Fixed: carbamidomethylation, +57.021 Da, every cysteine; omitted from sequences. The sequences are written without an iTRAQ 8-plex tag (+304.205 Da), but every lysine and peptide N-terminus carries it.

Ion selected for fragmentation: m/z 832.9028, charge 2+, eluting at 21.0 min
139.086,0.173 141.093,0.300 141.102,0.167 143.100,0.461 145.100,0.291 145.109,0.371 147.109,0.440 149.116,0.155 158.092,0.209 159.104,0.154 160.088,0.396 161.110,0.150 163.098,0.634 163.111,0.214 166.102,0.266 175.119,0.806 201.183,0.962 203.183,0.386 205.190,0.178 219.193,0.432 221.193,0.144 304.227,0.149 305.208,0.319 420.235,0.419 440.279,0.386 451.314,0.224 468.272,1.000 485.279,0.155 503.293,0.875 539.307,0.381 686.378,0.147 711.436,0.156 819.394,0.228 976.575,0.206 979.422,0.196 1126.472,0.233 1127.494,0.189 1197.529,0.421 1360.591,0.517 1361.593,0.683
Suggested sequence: YAFCSGGDQTVR
Match confidence: near certain, 99%
Mods: only the fixed ones
Formula: C64[13C]7H109N20[15N]O23S
Monoisotopic mass: 1663.7931 Da
Matched intensity: 34%
Bonds covered: 6 of 11
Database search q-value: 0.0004
Species: Microcystis aeruginosa
Measured neutral mass: 1663.791 Da
Labelled peaks: 158.092: y1-17, 175.119: y1, 440.279: a1, 468.272: b1, 485.279: y4-18, 503.293: y4, 539.307: b2, 686.378: b3, 819.394: y8, 979.422: y9, 1197.529: y11

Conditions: Organism(s): Microcystis aeruginosa. Cells ground in liquid nitrogen, TCA/acetone precipitation, SDT lysis, FASP trypsin digestion, 8-plex iTRAQ labelling, pooled, SCX fractionation into 15 fractions, C18 nanoLC-MS/MS (60 min) on Q Exactive, positive mode, top-10 HCD. Experimental condition: strain: FACHB-905; material: cells; medium: BG-11 with varied phosphorus; time: 7 days; mixed conditions: phosphorus 5.4 mg/L (2 replicates), 0.054 mg/L (3 replicates), 0 mg/L (3 replicates); fraction: SCX fraction 5. Digest: trypsin. Recorded with HCD fragmentation (instrument: Q Exactive HF).